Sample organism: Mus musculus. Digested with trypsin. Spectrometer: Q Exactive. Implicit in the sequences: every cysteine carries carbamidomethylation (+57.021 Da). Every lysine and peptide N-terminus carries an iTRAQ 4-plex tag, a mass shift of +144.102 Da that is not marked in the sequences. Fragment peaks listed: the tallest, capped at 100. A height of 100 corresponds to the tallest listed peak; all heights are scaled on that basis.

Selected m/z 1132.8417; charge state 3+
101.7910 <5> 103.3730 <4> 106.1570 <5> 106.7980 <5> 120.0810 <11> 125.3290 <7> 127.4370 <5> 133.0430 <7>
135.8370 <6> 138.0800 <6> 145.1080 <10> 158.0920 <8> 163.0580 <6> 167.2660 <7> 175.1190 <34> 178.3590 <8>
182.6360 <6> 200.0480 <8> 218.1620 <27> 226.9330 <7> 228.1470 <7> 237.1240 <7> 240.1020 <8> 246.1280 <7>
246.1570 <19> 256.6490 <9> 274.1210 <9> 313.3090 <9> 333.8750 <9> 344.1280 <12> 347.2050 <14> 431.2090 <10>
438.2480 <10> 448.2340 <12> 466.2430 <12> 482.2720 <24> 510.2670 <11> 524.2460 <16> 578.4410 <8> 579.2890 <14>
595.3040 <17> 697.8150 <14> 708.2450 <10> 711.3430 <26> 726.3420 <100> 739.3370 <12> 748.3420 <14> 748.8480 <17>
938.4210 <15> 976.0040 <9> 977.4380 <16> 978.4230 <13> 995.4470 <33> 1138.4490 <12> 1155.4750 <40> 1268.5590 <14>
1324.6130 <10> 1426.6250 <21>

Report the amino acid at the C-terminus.
Arginine (R).

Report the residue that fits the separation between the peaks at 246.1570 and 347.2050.
They sit 101.0480 apart, and that matches threonine (T) (residue mass 101.0477).

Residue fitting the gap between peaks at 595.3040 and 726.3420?
With a residue mass of 131.0405, methionine (M) matches the gap of 131.0380.

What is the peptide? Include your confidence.
TTYSNPADRDETFVNDGTICGPDMFCLR (almost certain, 99%)

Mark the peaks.
175.1190 -> y1, 448.2340 -> y3, 595.3040 -> y4, 726.3420 -> y5, 938.4210 -> y7, 995.4470 -> y8, 1155.4750 -> y9, 1268.5590 -> y10, 1426.6250 -> y12, 246.1570 -> b1, 347.2050 -> b2, 510.2670 -> b3, 711.3430 -> b5, 697.8150 -> b11^2, 748.3420 -> b12^2, 158.0920 -> y1-17, 431.2090 -> y3-17, 978.4230 -> y8-17, 1138.4490 -> y9-17, 579.2890 -> b4-18, 977.4380 -> b8-17, 739.3370 -> b12-18^2, 218.1620 -> a1, 482.2720 -> a3, 246.1280 -> int. IC-28, 274.1210 -> int. IC, 344.1280 -> int. PDM, 120.0810 -> imm F, 133.0430 -> imm C(cam), 145.1080 -> tag ion, 748.8480 -> b12^2 M+1

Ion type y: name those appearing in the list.
y1, y3, y4, y5, y7, y8, y9, y10 and y12.

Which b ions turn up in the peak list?
b1, b2, b3, b5, b11 and b12.

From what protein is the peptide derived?
Disintegrin and metalloproteinase domain-containing protein 5 (Adam5, Q3TTE0), residues 585 to 612.